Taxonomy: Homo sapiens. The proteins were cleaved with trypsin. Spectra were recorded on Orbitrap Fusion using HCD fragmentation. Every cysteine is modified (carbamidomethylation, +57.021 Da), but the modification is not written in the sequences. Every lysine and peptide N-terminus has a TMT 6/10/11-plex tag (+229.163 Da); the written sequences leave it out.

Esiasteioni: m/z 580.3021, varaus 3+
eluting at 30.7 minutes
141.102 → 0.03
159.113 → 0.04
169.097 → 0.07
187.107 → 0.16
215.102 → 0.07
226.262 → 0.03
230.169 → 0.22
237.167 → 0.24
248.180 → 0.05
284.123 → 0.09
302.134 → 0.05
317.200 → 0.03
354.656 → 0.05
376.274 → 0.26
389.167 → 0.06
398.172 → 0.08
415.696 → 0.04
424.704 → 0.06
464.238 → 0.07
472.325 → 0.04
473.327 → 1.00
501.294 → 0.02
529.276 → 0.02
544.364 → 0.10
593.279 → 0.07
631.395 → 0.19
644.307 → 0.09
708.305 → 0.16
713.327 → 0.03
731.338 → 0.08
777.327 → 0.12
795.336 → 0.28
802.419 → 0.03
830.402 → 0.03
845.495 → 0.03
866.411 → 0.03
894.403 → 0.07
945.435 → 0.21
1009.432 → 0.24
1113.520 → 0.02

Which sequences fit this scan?
SM(ox)EDSVDVSAPK
Conf.: confident
Alternative assignments: none

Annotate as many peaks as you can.
| m/z | ion |
|---|---|
| 141.102 | AP-CO internal |
| 159.113 | SV-CO internal |
| 169.097 | AP internal |
| 187.107 | SV internal |
| 215.102 | VD internal |
| 230.169 | tag ion |
| 237.167 | y2^2+ |
| 284.123 | DSV-H2O internal |
| 302.134 | DSV internal |
| 317.200 | b1 |
| 376.274 | y1 |
| 464.238 | b2 |
| 473.327 | y2 |
| 529.276 | b3-CH4SO |
| 544.364 | y3 |
| 593.279 | b3 |
| 631.395 | y4 |
| 644.307 | b4-CH4SO |
| 708.305 | b4 |
| 731.338 | b5-CH4SO |
| 777.327 | b5-H2O |
| 795.336 | b5 |
| 830.402 | b6-CH4SO |
| 845.495 | y6 |
| 866.411 | a6 |
| 894.403 | b6 |
| 945.435 | b7-CH4SO |
| 1009.432 | b7 |

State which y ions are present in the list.
y1, y2, y3, y4 and y6.

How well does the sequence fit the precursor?
The deviation from the calculated m/z of 580.3026 is -0.9 ppm.

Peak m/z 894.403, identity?
m/z 894.403, ion b6, the first 6 residues (SMEDSV), charge 1+.

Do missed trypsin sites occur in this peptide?
Missed cleavages: none.